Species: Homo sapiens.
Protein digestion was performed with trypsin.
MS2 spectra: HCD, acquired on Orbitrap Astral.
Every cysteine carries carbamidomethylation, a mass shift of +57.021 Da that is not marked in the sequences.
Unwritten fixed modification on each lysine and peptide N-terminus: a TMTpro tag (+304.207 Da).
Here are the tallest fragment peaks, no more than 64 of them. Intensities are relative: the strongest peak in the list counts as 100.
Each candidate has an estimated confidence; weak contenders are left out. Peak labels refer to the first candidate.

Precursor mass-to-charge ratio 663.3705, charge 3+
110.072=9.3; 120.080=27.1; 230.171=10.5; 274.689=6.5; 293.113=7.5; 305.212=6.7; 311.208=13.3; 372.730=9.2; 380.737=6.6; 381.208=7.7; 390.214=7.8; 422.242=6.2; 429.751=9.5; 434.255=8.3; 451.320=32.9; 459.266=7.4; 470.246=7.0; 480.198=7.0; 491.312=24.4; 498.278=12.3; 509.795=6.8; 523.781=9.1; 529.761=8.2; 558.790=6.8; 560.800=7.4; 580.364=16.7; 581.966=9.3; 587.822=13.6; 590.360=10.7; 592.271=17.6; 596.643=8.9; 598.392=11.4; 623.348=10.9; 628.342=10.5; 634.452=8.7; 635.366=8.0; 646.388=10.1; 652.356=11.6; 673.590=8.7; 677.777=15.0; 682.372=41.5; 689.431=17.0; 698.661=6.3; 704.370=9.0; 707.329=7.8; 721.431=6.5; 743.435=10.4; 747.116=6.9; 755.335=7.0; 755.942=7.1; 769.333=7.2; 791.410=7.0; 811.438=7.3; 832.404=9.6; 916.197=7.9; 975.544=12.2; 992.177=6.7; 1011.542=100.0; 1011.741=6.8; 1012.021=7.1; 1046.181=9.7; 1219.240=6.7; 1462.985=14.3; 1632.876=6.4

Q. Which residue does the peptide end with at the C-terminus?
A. Lysine (K).

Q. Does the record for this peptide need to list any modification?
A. Yes, it carries deamidation on Q11.

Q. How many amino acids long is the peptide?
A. 12 residues long.

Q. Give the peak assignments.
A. 451.320 -> y1 +K | 580.364 -> y2 +Q(+0.98) | 743.435 -> y3 +Y | 434.255 -> b1 +E | 682.372 -> b3 +FT | 975.544 -> b6 +PPV | 120.080 -> Imm-F | 305.212 -> whole tag

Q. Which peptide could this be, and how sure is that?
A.
1) EFTPPVQAAYQ(+0.98)K | near certain

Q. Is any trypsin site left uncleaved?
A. No, none.

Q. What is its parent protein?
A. Hemoglobin subunit beta (HBB, P68871), residues 122 to 133.

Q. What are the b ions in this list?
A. b1, b3 and b6.